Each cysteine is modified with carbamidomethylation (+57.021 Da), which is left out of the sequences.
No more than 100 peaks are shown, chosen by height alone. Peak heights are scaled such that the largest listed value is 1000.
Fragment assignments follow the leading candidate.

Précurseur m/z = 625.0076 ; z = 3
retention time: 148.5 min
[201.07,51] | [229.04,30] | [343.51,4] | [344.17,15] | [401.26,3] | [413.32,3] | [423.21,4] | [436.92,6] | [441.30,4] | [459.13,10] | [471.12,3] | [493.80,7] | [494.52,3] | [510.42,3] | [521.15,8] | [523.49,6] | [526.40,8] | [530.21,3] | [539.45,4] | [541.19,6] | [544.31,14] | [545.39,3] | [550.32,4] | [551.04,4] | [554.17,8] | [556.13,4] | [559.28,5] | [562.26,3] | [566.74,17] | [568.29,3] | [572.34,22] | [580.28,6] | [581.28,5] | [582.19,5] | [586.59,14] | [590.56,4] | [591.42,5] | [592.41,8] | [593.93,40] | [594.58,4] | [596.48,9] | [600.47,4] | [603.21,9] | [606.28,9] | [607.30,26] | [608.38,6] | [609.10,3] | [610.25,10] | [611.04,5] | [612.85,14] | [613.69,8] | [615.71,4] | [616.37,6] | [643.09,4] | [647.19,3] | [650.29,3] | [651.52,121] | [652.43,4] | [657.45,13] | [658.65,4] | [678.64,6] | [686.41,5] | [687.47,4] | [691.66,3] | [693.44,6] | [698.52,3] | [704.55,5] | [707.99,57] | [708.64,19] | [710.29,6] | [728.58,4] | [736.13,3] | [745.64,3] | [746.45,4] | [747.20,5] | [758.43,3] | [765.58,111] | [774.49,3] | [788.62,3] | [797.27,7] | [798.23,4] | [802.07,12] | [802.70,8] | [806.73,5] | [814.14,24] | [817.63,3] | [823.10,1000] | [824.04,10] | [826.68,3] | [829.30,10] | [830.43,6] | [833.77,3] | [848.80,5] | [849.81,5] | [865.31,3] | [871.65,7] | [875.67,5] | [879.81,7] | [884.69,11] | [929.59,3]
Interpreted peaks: 593.93: y10++ | 651.52: y11++ | 707.99: y12++ | 765.58: y13++ | 823.10: y14++ | 229.04: b2 | 572.34: b5 | 201.07: a2
Peptide: DIDDLDSLNPFLRLVK, probability 90%
Modifications: none
Calculated monoisotopic mass: 1871.9993 Da
Error: +0.9 ppm
Explained intensity: 71%
Bonds covered: 5 of 15
Organism: Bacillus subtilis
Neutral mass: 1872.001 Da

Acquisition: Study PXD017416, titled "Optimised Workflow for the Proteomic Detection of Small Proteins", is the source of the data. In terms of species, the sample is from Bacillus subtilis subsp. subtilis str. 168. The enzyme used for digestion was trypsin. Tandem mass spectra were obtained by CID. Fragment masses are of low resolution, good to about 0.5 m/z.